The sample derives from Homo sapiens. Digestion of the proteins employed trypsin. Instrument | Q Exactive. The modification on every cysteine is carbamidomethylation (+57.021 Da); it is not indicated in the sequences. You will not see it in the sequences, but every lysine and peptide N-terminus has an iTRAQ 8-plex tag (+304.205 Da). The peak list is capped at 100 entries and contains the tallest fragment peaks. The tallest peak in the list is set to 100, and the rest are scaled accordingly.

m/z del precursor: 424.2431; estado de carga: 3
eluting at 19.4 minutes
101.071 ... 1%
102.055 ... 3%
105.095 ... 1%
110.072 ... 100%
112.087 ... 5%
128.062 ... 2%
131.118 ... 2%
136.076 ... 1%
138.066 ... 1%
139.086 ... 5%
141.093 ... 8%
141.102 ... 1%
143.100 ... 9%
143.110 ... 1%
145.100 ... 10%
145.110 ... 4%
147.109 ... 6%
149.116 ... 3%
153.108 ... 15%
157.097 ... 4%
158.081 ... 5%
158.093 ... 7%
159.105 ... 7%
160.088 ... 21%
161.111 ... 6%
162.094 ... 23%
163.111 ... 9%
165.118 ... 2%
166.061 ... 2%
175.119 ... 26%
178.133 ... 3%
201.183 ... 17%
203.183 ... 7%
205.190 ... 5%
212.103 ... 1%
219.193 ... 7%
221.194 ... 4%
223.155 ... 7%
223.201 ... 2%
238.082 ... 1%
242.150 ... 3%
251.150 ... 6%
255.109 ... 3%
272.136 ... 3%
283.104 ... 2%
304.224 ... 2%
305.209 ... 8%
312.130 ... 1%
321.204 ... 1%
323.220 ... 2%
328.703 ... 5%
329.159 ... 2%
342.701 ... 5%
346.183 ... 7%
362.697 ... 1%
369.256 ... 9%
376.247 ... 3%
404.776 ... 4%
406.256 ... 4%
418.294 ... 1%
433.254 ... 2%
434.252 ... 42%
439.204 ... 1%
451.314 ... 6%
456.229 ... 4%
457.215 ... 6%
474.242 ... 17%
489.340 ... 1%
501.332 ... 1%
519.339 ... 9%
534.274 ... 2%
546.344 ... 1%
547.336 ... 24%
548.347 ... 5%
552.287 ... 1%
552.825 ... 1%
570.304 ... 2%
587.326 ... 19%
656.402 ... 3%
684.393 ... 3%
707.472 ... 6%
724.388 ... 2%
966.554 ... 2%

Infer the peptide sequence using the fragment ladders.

A neutral mass of 1269.707 Da follows from the precursor at m/z 424.2431 with charge 3+.

y series, reading in from the C-terminus, initial value water plus a proton (19.018):
y1 175.119: +156.101 = R
y3 346.183: +171.064 = maybe G + N; order not shown
y4 474.242: +128.059 = Q
y5 587.326: +113.084 = L/I
y6 724.388: +137.062 = H
Remainder from the last y ion to MH+: 546.33 = maybe E + L/I, or N + Q, after taking off the terminal +304.21; order not shown

b ladder (N-terminus first), start = proton (1.007):
b1 434.252: +433.245 = E with the terminal +304.21
b2 547.336: +113.084 = L/I
b3 684.393: +137.057 = H

The steps fix ELHLQ[gap 171.064]R, where a mass stands for residues that they leave open. L stands for leucine or isoleucine, which have the same mass.

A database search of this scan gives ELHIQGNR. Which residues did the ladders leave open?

171.064: GN, 171.064 by calculation
Whole peptide: calculated 1269.710 Da, measured 1269.707.

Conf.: 99%
Labelled peaks:
- H immonium, 110.07
- b1, 434.25
- y1, 175.12
- b2, 547.34
- y5, 587.33
- y4, 474.24
- a2, 519.34
- LH-28 internal, 223.16
- y1-17, 158.09
- y3, 346.18
- y4-17, 457.22
- LH internal, 251.15
- R-17 immonium, 112.09
- b3^2+, 342.70
- a1, 406.26
- y4-18, 456.23
- b3, 684.39
- IQ internal, 242.15
- E immonium, 102.06
- a3, 656.40
- y2-17, 272.14
- y6, 724.39
- y5-17, 570.30
- y3-17, 329.16
- y6^2+, 362.70
- Q immonium, 101.07